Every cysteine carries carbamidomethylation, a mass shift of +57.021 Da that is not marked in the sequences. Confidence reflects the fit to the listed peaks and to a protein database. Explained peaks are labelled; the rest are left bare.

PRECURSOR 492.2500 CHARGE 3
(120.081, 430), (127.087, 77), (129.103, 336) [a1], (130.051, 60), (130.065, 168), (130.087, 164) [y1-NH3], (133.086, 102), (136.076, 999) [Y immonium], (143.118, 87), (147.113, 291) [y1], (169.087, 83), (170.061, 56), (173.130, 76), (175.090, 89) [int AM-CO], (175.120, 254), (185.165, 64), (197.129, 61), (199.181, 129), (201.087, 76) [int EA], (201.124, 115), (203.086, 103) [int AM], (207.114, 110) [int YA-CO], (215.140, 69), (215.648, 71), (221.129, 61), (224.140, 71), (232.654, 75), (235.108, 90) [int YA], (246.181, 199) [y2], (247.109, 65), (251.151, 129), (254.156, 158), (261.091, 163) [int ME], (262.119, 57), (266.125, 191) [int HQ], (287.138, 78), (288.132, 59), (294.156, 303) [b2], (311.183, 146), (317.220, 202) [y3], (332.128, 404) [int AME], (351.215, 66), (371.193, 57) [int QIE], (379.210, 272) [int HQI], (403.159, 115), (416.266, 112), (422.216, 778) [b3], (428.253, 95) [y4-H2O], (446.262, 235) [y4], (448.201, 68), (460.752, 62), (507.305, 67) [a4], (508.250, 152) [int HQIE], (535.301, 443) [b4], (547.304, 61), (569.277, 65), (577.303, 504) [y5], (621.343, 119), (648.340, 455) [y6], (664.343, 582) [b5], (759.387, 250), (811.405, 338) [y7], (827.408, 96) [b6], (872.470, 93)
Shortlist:
1. (carb)-IHQIEYAMEAVK (confident, 99%)
Elemental formula: C65H103N17O20S; Calculated monoisotopic mass: 1473.7286 Da; Precursor error: -0.3 ppm; Intensity explained: 67%; Bonds covered: 10 of 11; Source protein: Proteasome subunit alpha type-1 (PSMA1, P25786); Taxon: Homo sapiens; Neutral mass: 1473.728 Da; Order not fixed by the main ion series: I1-H2

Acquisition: Species: Homo sapiens. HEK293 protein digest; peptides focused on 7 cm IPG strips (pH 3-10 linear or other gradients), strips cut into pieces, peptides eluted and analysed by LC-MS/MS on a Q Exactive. Experimental condition: run type: fraction series; strain: HEK293; material: cells; dose: 250 µg peptide; fraction: 03. Digestion of the proteins employed trypsin. The fragments were produced by HCD.